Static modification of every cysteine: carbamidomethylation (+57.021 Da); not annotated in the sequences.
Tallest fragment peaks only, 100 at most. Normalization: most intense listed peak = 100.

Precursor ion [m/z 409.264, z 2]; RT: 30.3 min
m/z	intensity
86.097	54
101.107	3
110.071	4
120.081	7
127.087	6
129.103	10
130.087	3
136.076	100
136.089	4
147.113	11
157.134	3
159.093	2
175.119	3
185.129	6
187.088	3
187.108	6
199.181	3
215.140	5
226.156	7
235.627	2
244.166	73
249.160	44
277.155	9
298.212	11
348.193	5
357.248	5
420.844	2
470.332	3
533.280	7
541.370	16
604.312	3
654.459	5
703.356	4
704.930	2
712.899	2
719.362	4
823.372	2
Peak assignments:
147.11 y1 +K
244.17 y2 +P
357.25 y3 +I
470.33 y4 +L
541.37 y5 +A
654.46 y6 +L
277.16 b2 +YL
348.19 b3 +A
129.10 y1-18
130.09 y1-17
226.16 y2-18
249.16 a2
157.13 int LA-28
185.13 int LA
298.21 int LAL
86.10 imm(L/I)
101.11 imm(K)
136.08 imm(Y)
Ranked matches:
  YLALIPK, probability 99%
Formula: C41H68N8O9; Calculated mass: 816.5109 Da; Intensity explained: 84%; Bond coverage: 6 of 6; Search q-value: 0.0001; Observed mass: 816.513 Da; Residues the ladder does not order: none

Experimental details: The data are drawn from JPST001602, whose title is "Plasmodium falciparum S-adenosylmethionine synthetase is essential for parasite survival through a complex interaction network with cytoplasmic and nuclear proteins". Experimental condition: organism: Plasmodium falciparum; strain: NF54; extract: streptavidin pull-down of biotinylated proteins; method: nanoLC-MS/MS Orbitrap Exploris 480 DDA positive mode. Enzymatic digestion was performed using trypsin. Fragmentation = HCD.